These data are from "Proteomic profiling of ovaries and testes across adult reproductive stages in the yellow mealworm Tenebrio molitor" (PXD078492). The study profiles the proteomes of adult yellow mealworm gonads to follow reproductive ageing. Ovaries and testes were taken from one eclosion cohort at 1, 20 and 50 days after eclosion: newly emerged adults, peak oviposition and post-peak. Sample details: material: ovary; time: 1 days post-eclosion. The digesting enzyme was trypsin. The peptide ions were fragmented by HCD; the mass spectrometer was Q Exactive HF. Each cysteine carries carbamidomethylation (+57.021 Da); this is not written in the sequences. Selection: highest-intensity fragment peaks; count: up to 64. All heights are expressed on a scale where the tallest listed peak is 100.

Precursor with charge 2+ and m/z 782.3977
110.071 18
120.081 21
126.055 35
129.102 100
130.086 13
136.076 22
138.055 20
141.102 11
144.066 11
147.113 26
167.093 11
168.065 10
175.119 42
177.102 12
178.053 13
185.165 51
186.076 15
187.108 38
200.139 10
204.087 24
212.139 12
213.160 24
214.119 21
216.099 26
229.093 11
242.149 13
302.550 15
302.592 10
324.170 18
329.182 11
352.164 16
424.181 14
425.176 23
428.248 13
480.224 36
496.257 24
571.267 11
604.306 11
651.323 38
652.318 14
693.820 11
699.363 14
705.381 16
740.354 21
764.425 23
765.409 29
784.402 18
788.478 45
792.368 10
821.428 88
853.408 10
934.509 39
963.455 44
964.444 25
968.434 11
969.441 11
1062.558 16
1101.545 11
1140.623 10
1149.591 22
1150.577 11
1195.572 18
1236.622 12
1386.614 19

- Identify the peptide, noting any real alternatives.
  VNNSSQIGLGYQQR, near certain, 99%

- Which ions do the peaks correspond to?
  175.119 is y1; 651.323 is y5; 821.428 is y7; 934.509 is y8; 1062.558 is y9; 1149.591 is y10; 1236.622 is y11; 214.119 is b2; 329.182 is internal-SQI; 136.076 is imm(Y)

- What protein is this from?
  Voltage-dependent anion-selective channel (GEV33_012899, A0A8J6H801), residues 360 to 373.

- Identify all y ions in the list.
  y1, y5, y7, y8, y9, y10 and y11.

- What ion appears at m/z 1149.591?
  m/z 1149.591 is labelled y10, which refers to the last 10 residues (SQIGLGYQQR), charge 1+.